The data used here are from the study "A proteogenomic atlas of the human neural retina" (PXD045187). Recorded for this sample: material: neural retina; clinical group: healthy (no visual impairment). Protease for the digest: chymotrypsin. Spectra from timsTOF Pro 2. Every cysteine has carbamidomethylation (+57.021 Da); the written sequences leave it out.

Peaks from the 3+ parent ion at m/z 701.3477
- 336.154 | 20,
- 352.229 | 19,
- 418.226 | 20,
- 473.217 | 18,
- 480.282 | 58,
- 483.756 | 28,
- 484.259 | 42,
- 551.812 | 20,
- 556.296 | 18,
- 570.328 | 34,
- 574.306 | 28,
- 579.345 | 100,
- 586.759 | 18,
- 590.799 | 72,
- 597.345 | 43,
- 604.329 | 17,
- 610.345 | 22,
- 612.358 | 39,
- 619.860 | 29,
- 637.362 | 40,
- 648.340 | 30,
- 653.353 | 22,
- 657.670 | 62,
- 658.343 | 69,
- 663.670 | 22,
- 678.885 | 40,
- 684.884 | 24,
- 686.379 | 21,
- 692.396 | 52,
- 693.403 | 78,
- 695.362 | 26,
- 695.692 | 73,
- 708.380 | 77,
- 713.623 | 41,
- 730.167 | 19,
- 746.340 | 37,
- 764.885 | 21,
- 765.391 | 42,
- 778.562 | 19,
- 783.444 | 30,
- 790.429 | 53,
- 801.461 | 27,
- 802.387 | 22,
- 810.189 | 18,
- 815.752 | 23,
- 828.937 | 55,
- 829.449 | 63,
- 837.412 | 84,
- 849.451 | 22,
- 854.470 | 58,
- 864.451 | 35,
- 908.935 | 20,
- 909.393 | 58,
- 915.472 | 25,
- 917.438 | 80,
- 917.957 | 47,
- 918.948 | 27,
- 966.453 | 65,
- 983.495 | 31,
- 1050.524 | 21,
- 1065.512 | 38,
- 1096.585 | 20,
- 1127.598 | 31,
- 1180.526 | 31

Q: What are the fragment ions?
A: 783.444 = y6, 854.470 = y7, 983.495 = y8, 1096.585 = y9, 597.345 = y10++, 678.885 = y11++, 764.885 = y13++, 828.937 = y14++, 864.451 = y15++, 746.340 = b8, 909.393 = b9, 917.438 = b17++, 837.412 = y7-NH3, 966.453 = y8-NH3, 483.756 = y8-NH3++, 908.935 = b17-NH3++, 695.362 = precursor-H2O+++, 695.692 = precursor-NH3+++, 829.449 = y14++ M+1

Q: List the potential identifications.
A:
1. SGETAKGDYPLEAVRMQHL, very strong

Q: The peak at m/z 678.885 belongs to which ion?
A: Peak at m/z 678.885, assigned y11++: the last 11 residues (YPLEAVRMQHL), charge 2+.

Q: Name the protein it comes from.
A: Pyruvate kinase PKM (PKM, P14618), residues 362 to 380.

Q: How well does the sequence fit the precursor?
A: The theoretical value, m/z 701.3494, yields a relative error of -2.4 ppm.